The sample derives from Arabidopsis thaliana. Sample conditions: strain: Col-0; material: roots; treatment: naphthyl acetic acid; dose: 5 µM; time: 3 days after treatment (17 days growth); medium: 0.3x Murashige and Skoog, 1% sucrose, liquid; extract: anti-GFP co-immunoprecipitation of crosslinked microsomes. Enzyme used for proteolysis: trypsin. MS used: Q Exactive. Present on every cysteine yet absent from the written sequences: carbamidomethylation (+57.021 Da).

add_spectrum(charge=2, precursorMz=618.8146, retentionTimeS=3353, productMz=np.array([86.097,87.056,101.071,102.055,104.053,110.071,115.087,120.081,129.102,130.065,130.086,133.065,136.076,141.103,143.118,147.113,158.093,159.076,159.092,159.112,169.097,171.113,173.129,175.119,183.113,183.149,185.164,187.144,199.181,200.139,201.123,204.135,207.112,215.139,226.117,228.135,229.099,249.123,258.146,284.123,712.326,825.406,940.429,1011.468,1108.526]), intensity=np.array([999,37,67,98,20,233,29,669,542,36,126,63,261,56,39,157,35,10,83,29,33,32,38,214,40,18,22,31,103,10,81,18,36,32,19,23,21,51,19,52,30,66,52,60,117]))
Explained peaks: L/I immonium at 86.097, F immonium at 120.081, y1+ at 175.119, y9+ at 1108.526, Q immonium at 101.071, y6+ at 825.406, y8+ at 1011.468, int PA-CO at 141.103, y7+ at 940.429, int PAD at 284.123, y1-NH3+ at 158.093, int PA at 169.097, y5+ at 712.326, M immonium at 104.053
Proposed sequence: KPADLMQMFR
Match confidence: 99%
Next best: none in contention
Modified residues: none | Chemical formula: C54H89N15O14S2 | Error: -0.7 ppm | Share of listed intensity explained: 51% | Bonds covered: 6 of 9 | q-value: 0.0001 | Measured neutral mass: 1235.615 Da